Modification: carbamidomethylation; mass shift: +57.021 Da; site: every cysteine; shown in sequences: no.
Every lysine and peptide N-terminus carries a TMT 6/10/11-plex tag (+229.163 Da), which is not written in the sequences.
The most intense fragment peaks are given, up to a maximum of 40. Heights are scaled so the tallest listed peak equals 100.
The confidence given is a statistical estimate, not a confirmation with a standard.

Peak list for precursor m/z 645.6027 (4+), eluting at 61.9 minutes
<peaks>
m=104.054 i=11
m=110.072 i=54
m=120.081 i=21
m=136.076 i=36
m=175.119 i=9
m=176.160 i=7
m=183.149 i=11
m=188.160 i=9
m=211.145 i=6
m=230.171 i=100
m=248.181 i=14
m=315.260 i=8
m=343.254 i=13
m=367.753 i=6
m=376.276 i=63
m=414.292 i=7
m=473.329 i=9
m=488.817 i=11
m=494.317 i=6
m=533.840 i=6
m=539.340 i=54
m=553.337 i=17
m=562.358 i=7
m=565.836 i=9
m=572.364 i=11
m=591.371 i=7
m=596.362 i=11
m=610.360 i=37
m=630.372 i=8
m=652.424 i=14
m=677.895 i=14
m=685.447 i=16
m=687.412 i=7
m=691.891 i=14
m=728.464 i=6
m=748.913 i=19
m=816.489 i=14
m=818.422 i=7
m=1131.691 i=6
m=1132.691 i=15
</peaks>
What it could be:
* FKLEENYNMNDALYK, 99%
Mods: only the fixed ones | Chemical formula: C109[13C]12H186N23[15N]3O33S | Calculated mass: 2578.3710 Da | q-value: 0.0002
Identified fragments: immonium M (104.054); immonium F (120.081); immonium Y (136.076); tag ion (230.171); b2++ (367.753); y1 (376.276); b4++ (488.817); y2 (539.340); b5++ (553.337); b6++ (610.360); y3 (652.424); b7++ (691.891); b8++ (748.913)

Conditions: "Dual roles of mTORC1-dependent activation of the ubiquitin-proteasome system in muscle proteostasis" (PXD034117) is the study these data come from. Sampled organism(s): Mus musculus. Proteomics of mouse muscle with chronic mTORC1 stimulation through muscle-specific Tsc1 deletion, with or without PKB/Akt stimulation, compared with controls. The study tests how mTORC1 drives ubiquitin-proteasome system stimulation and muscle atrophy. Recorded for this sample: material: skeletal muscle. Enzyme: trypsin. The spectra were recorded on Q Exactive HF.